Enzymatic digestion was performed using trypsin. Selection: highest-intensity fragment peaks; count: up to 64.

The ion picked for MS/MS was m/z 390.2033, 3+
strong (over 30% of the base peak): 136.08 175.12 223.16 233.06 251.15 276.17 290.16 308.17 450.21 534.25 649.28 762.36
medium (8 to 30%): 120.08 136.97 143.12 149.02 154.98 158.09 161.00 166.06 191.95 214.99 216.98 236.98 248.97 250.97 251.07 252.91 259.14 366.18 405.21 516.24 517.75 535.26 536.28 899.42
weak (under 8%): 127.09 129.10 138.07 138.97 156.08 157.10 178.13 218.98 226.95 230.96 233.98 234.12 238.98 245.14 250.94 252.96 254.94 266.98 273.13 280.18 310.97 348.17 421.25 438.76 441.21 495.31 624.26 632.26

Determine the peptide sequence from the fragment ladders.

The precursor at m/z 390.2033, charge 3+, has a neutral mass of 1167.588 Da.

The y-ion series, read from the C-terminus, with a start of 19.018 (water plus a proton):
y1 175.12: +156.10 = R
y2 276.17: +101.05 = T
y3 405.21: +129.04 = E
y4 534.25: +129.04 = E
y5 649.28: +115.03 = D
y6 762.36: +113.08 = L/I
y7 899.42: +137.06 = H
Whole peptide (MH+) minus the last y ion: 269.18 = a gap (could be L/I + R, in either order)

The steps fix [269.18 Da]HLDEETR, where a mass stands for residues that they leave open. L is written for L/I.

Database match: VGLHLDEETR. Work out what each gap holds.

269.18 = VGL (calculated 269.174)
The whole peptide comes to 1167.588 Da, against 1167.588 measured.

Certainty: 99%
Ion assignments:
175.12,y(1)
276.17,y(2)
405.21,y(3)
534.25,y(4)
649.28,y(5)
762.36,y(6)
899.42,y(7)
450.21,y(7) 2+
535.26,y(9) 2+
157.10,b(2)
158.09,y(1)-NH3
259.14,y(2)-NH3
516.24,y(4)-H2O
632.26,y(5)-NH3
441.21,y(7)-H2O 2+
129.10,a(2)
223.16,LH-CO internal
251.15,LH internal
308.17,GLH internal
366.18,HLD internal
421.25,GLHL internal